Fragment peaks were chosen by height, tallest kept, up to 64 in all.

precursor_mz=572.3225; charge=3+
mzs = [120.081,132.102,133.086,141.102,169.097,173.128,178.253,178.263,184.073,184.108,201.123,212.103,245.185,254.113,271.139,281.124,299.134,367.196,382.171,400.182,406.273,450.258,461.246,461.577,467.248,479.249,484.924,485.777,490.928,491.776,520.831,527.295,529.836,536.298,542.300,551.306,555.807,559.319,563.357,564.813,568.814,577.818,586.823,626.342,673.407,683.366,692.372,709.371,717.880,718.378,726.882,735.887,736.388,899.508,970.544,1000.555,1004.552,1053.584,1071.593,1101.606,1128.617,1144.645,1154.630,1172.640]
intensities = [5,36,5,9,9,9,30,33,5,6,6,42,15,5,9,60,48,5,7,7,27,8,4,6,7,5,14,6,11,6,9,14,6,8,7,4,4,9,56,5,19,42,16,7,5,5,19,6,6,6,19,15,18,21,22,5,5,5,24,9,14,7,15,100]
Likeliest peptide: APSNLRFLATTPNSLL
Estimated probability: 0.99
Modifications: none
Chemical formula: C77H127N21O23
Calculated mass: 1713.9414 Da
Error: +2.5 ppm
Share of listed intensity explained: 63%
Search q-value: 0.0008
Measured neutral mass: 1713.946 Da
Order not shown by the fragments: A1-P2, S3-L8, P12-N13
Fragment assignments:
m/z 132.102: y1
m/z 245.185: y2
m/z 169.097: b2
m/z 899.508: b8
m/z 450.258: b8++
m/z 970.544: b9
m/z 485.777: b9++
m/z 1071.593: b10
m/z 536.298: b10++
m/z 1172.640: b11
m/z 586.823: b11++
m/z 692.372: b13++
m/z 735.887: b14++
m/z 1053.584: b10-H2O
m/z 527.295: b10-H2O++
m/z 1154.630: b11-H2O
m/z 577.818: b11-H2O++
m/z 683.366: b13-H2O++
m/z 726.882: b14-H2O++
m/z 141.102: a2
m/z 1144.645: a11
m/z 173.128: SL-CO internal
m/z 184.108: PN-CO internal
m/z 201.123: SL internal
m/z 212.103: PN internal
m/z 281.124: PSN-H2O internal
m/z 299.134: PSN internal
m/z 400.182: TPNS internal
m/z 120.081: imm. F
m/z 736.388: b14++ 13C

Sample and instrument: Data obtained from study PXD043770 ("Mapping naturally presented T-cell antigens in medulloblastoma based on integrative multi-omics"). The sample was obtained from Homo sapiens. Conditions of this sample: material: brain tumor tissue; clinical group: medulloblastoma; extract: HLA class II immunoprecipitation (Tü39 and L243). Digestion: none; peptides measured without protease treatment. Spectra from Orbitrap Fusion Lumos, fragmentation method HCD.